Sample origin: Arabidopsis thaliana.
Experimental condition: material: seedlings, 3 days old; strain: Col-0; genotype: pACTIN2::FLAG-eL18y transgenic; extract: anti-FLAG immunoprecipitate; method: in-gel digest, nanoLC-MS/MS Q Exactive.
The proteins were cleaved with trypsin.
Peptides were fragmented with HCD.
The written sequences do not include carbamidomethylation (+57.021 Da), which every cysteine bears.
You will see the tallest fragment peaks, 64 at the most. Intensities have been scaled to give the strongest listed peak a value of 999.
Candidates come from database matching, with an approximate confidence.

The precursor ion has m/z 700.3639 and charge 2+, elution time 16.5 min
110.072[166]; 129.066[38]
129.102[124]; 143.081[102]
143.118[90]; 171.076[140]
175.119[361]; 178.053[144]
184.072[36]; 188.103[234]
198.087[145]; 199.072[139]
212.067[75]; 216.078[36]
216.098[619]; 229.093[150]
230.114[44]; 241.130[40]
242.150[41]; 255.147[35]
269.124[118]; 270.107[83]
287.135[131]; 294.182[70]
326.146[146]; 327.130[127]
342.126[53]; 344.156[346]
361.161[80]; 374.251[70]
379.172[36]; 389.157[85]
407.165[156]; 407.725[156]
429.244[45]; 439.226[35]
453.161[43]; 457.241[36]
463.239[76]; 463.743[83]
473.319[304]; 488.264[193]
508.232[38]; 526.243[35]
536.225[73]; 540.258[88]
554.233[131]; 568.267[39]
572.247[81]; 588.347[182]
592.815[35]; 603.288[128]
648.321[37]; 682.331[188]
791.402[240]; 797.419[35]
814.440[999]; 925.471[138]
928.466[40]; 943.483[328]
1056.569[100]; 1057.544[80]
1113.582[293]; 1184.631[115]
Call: NTAGIEPEDVAKR [secure]
Chemical formula: C58H98N18O22
Error: +2.1 ppm
Explained intensity: 65%
Bonds covered: 9 of 12
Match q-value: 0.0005
Measured neutral mass: 1398.713 Da
What each peak is: 129.066 AG internal, 175.119 y1, 188.103 a2, 198.087 b2-H2O, 199.072 b2-NH3, 216.098 b2, 230.114 TAG internal, 242.150 AGI internal, 269.124 b3-H2O, 270.107 b3-NH3, 287.135 b3, 326.146 b4-H2O, 327.130 b4-NH3, 344.156 b4, 374.251 y3, 407.725 y7++, 429.244 a5, 439.226 b5-H2O, 457.241 b5, 463.239 y8-H2O++, 463.743 y8-H2O++ iso1, 473.319 y4, 568.267 b6-H2O, 588.347 y5, 592.815 y11++, 797.419 y7-NH3, 814.440 y7, 925.471 y8-H2O, 943.483 y8, 1056.569 y9, 1113.582 y10, 1184.631 y11